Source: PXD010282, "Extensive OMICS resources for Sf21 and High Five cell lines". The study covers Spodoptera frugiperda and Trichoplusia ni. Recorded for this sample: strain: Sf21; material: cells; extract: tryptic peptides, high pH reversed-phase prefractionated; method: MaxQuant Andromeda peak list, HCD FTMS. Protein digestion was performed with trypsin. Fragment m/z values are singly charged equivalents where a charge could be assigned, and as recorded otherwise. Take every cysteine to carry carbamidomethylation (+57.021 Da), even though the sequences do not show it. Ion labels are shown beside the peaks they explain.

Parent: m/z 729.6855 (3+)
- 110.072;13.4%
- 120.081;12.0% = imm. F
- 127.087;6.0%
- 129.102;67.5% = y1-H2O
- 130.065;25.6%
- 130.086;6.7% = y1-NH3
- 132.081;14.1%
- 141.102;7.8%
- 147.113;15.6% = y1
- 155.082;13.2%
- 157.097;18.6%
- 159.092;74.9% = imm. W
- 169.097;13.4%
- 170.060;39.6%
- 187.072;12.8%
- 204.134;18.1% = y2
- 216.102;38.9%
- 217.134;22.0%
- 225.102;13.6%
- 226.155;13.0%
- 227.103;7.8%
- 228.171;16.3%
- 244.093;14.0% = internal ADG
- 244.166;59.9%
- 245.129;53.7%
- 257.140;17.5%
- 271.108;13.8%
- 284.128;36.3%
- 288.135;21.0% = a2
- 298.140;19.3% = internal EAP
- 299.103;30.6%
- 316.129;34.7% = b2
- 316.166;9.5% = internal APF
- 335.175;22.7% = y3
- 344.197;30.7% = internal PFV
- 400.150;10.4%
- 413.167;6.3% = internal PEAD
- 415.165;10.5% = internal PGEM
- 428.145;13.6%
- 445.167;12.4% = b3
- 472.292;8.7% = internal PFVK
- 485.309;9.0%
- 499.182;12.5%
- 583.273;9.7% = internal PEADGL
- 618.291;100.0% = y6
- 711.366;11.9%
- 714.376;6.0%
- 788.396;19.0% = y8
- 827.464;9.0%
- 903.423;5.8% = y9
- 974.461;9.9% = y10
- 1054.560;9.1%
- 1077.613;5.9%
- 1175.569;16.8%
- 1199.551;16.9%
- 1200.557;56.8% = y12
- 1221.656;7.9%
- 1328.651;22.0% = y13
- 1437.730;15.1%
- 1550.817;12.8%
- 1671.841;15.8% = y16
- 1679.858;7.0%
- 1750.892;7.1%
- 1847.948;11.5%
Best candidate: WEEAPFVKPEADGLPGEMGK (very high)
Chemical formula: C99H147N23O31S | Monoisotopic mass: 2186.0354 Da | Matched intensity: 48% | Stretches of unproven order: W1-E2, P5-V7, P9-E10, G13-L14, P15-E17